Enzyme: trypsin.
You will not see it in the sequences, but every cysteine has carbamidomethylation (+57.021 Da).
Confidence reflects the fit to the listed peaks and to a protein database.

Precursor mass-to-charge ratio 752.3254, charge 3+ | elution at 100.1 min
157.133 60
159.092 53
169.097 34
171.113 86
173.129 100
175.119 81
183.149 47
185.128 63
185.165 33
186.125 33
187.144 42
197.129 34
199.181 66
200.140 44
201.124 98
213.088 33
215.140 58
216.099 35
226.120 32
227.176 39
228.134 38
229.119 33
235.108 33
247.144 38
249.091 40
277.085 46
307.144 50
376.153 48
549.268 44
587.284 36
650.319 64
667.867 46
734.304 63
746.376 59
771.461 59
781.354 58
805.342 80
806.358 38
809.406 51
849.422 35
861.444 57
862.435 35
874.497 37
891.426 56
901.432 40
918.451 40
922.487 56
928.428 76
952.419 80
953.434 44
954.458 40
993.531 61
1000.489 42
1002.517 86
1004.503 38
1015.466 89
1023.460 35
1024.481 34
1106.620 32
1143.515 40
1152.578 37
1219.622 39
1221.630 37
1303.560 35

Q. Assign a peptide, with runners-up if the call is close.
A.
  SDREVM[Oxidation]AFCQSFMTELCK | 99%

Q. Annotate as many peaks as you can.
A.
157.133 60 none
159.092 53 none
169.097 34 none
171.113 86 none
173.129 100 none
175.119 81 none
183.149 47 none
185.128 63 none
185.165 33 none
186.125 33 none
187.144 42 none
197.129 34 none
199.181 66 none
200.140 44 none
201.124 98 none
213.088 33 none
215.140 58 none
216.099 35 none
226.120 32 none
227.176 39 none
228.134 38 none
229.119 33 none
235.108 33 none
247.144 38 none
249.091 40 none
277.085 46 none
307.144 50 y2
376.153 48 int. EVM[Oxidation]
549.268 44 y4
587.284 36 b5
650.319 64 y5
667.867 46 none
734.304 63 b6
746.376 59 none
771.461 59 none
781.354 58 y6
805.342 80 b7
806.358 38 none
809.406 51 none
849.422 35 none
861.444 57 none
862.435 35 none
874.497 37 none
891.426 56 none
901.432 40 none
918.451 40 none
922.487 56 none
928.428 76 y7
952.419 80 b8
953.434 44 none
954.458 40 none
993.531 61 none
1000.489 42 none
1002.517 86 none
1004.503 38 none
1015.466 89 y8
1023.460 35 none
1024.481 34 none
1106.620 32 none
1143.515 40 y9
1152.578 37 none
1219.622 39 none
1221.630 37 none
1303.560 35 y10

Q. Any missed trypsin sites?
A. It contains 1, located after R3.

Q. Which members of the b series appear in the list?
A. b5, b6, b7 and b8.

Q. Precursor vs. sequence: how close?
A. Taking 752.3248 as the calculated m/z, the error equals +0.7 ppm.